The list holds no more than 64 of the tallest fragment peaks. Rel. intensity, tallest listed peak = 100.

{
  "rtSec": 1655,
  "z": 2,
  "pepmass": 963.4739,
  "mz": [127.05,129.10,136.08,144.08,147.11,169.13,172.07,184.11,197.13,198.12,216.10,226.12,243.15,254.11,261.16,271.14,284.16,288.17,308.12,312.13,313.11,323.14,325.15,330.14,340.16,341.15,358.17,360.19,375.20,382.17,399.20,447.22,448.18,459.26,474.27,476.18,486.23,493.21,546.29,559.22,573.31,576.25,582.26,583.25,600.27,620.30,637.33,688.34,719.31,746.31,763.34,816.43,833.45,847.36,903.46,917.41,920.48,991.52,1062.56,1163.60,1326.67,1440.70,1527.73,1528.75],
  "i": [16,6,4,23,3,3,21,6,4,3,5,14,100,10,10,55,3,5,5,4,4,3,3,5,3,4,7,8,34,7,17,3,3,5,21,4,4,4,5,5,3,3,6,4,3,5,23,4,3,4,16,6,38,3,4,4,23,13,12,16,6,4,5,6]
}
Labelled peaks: 147.11: y(1) +K; 261.16: y(2) +N; 375.20: y(3) +N; 474.27: y(4) +V; 637.33: y(5) +Y; 833.45: y(7) +PV; 920.48: y(8) +S; 991.52: y(9) +A; 1062.56: y(10) +A; 1163.60: y(11) +T; 1326.67: y(12) +Y; 1440.70: y(13) +N; 1527.73: y(14) +S; 172.07: b(1) +[Carbamidomethyl]-N; 271.14: b(2) +V; 399.20: b(3) +Q; 486.23: b(4) +S; 600.27: b(5) +N; 763.34: b(6) +Y; 129.10: y(1)-H2O; 358.17: y(3)-NH3; 620.30: y(5)-NH3; 816.43: y(7)-NH3; 903.46: y(8)-NH3; 573.31: y(11)-H2O++; 254.11: b(2)-NH3; 382.17: b(3)-NH3; 582.26: b(5)-H2O; 583.25: b(5)-NH3; 746.31: b(6)-NH3; 847.36: b(7)-NH3; 917.41: b(8)-H2O; 144.08: a(1); 243.15: a(2); 169.13: internal PV-CO; 197.13: internal PV; 216.10: internal QS; 284.16: internal SPV; 312.13: internal QSN-H2O; 330.14: internal QSN; 360.19: internal PVY; 447.22: internal SPVY; 459.26: internal PVYV; 493.21: internal QSNY; 136.08: Y immonium
First choice: [Carbamidomethyl]-NVQSNYTAASPVYVNNK
Confidence: fairly high, 85%
PTMs: carbamidomethylation on the N-terminus; Formula: C83H128N24O29; Calculated monoisotopic mass: 1924.9279 Da; Intensity explained: 85%; Cleavages seen: 15 of 16; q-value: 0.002; Residues the ladder does not order: P11-V12

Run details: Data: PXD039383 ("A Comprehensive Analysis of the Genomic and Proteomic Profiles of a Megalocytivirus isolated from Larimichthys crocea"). Sample: Megalocytivirus sp. The sample: strain: FD201807; material: purified virions; genome: OQ475017. The proteins were cleaved with trypsin. Instrument: Q Exactive HF, HCD.